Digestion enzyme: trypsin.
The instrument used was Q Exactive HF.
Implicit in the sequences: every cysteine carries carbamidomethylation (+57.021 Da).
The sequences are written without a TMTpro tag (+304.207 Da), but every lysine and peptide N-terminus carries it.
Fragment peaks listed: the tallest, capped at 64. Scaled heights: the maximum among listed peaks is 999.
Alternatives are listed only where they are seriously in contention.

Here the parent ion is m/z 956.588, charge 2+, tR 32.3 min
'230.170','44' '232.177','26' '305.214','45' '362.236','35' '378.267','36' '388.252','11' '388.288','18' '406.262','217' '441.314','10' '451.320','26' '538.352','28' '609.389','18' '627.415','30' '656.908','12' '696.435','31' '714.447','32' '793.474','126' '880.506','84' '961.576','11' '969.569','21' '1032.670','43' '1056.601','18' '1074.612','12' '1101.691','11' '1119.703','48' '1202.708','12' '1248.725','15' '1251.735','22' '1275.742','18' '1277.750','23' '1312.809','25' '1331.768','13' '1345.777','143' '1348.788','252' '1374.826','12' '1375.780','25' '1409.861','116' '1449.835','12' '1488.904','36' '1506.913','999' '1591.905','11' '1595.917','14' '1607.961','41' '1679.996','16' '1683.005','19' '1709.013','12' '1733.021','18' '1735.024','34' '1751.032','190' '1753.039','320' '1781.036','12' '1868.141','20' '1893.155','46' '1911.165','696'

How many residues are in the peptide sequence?
It has 10 residues.

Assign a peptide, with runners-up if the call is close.
TPPKSPSASK
Probability correct: 99%

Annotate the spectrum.
cleaved tag: 305.21
a1: 378.27
b1: 406.26
y1: 451.32
y2: 538.35
y3: 609.39
int(PPK): 627.42
y7^2: 656.91
y8-18^2: 696.44
int(PPKS): 714.45
y5: 793.47
y6: 880.51
b4: 1032.67
b5-18: 1101.69
b5: 1119.70
y7: 1312.81
b8: 1374.83
y8: 1409.86
y9-18: 1488.90
y9: 1506.91

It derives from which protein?
Microtubule-associated protein tau (Mapt, P19332), residues 542 to 551; it is shared, with other genes numbering 1.

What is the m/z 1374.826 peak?
The m/z 1374.826 peak is b8, meaning the first 8 residues (TPPKSPSA), charge 1+.

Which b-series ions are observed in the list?
b1, b4, b5 and b8.